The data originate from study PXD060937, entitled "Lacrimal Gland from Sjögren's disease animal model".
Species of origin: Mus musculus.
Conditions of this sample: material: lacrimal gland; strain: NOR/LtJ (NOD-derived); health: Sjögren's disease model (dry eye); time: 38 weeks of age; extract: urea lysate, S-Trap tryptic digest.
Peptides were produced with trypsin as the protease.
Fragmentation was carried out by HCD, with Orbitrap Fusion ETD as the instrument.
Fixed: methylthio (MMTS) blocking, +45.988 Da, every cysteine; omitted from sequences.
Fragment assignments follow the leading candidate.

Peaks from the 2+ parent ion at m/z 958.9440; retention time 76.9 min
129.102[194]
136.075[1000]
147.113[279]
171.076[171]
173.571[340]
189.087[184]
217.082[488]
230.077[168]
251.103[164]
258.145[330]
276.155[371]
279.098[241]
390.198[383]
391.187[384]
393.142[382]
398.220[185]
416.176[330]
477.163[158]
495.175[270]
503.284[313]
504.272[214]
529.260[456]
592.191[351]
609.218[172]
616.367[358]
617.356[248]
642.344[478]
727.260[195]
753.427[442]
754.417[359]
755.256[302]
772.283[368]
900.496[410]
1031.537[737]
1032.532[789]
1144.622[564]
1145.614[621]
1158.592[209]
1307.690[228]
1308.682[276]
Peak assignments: [(129.102, "y1-18"), (136.075, "immonium Y"), (147.113, "y1"), (189.087, "a2"), (217.082, "b2"), (251.103, "int DY-28"), (258.145, "y2-18"), (276.155, "y2"), (279.098, "int DY"), (391.187, "y3"), (393.142, "int YDN"), (398.220, "int FHL"), (416.176, "int MFH"), (477.163, "b4-18"), (495.175, "b4"), (504.272, "y4"), (529.260, "int IMFH"), (592.191, "b5-17"), (609.218, "b5"), (617.356, "y5"), (754.417, "y6"), (755.256, "b6-17"), (772.283, "b6"), (1032.532, "y8"), (1145.614, "y9"), (1308.682, "y10")]
Proposed sequence: TDYDNYIMFHLIN[Deamidated]EK
Probability correct: 65%
Other possibilities: TDYDNYIMFHLINEK selected as M+1 (30%)
The 1 Da shift has two readings: isotope or deamidation.
Protein: Major urinary protein 4 (Mup4, P11590); Location: 111-125